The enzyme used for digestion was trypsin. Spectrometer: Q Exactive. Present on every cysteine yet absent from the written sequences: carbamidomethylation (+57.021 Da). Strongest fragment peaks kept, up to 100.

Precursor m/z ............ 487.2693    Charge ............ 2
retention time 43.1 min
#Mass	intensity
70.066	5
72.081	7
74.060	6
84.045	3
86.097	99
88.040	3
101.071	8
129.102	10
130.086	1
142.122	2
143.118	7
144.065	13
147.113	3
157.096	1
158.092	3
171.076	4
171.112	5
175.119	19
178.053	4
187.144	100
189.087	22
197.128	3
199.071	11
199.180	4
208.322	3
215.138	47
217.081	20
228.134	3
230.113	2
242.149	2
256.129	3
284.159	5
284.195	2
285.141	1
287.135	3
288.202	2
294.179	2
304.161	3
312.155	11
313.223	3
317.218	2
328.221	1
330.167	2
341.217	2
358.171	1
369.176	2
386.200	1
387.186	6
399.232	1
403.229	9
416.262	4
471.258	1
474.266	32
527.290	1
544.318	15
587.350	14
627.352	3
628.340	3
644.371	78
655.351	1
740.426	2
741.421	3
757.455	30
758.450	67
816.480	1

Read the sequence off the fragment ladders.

The precursor ion (m/z 487.2693, charge 2+) has a neutral mass of 972.524 Da.

The y-ion series, read from the C-terminus, with a start of 19.018 (water plus a proton):
y1 175.119: +156.101 = R
y2 304.161: +129.042 = E
y3 403.229: +99.068 = V
y4 474.266: +71.037 = A
y5 587.350: +113.084 = L/I
y6 644.371: +57.021 = G
y7 757.455: +113.084 = L/I
Spacing between the final y ion and MH+: 216.08 = a gap that fits D + T, or E + S (order open)

In the b series, reading runs from the N-terminus and begins at a proton (1.007):
b2 217.081: +216.074 = a gap that fits D + T, or E + S (order open)
b3 330.167: +113.086 = L/I
b4 387.186: +57.019 = G

What the steps support is [216.074 Da]LGLAVER; they leave the rest open. L = Leu or Ile.

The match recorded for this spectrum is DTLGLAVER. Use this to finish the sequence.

The gap of 216.074 is DT, calculated 216.075.
Calculated mass 972.524 Da; observed 972.524 Da.

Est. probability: 0.99
Interpreted peaks: y1 +R at 175.12, y2 +E at 304.16, y3 +V at 403.23, y4 +A at 474.27, y5 +L at 587.35, y5(2+) at 294.18, y6 +G at 644.37, y7 +L at 757.46, b2 +DT at 217.08, b3 +L at 330.17, b4 +G at 387.19, y1-NH3 at 158.09, y2-NH3 at 287.14, y3-NH3 at 386.20, y7-NH3 at 740.43, b2-H2O at 199.07, b3-H2O at 312.16, b4-H2O at 369.18, a1 at 88.04, a2 at 189.09, LG-CO internal at 143.12, LG internal at 171.11, GLA internal at 242.15, LGL internal at 284.20, GLAV internal at 341.22, imm V at 72.08, imm T at 74.06, imm E-H2O at 84.05, imm L/I at 86.10
Likely interfering peptide: TLITQQLR (2+), giving b2 at 215.14, y2 at 288.20, b3 at 328.22, y3 at 416.26, y4 at 544.32, y6 at 758.45